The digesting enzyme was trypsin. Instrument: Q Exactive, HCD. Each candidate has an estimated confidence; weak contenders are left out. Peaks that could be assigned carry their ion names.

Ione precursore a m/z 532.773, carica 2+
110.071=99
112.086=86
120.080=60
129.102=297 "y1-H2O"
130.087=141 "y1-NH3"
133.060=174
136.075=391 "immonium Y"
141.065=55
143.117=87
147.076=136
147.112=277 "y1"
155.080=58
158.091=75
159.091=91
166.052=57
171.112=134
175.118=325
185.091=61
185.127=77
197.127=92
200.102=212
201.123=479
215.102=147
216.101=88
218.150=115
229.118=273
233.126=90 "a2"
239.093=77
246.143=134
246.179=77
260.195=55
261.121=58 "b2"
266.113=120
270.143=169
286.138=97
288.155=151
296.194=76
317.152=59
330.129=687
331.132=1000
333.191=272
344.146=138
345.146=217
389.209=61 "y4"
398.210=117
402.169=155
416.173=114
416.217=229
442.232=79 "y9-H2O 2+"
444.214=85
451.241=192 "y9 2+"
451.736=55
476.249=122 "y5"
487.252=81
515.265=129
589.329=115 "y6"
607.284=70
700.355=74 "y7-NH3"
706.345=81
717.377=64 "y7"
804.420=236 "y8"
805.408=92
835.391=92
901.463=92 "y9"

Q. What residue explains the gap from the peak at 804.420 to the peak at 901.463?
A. Gap of 97.043 observed, consistent with residue mass 97.053 for proline (P).

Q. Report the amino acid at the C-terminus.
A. K (lysine).

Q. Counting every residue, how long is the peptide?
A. The peptide has 10 residues.

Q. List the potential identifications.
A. YPSQLSGGQK
How sure: 99%
Alternative assignments: -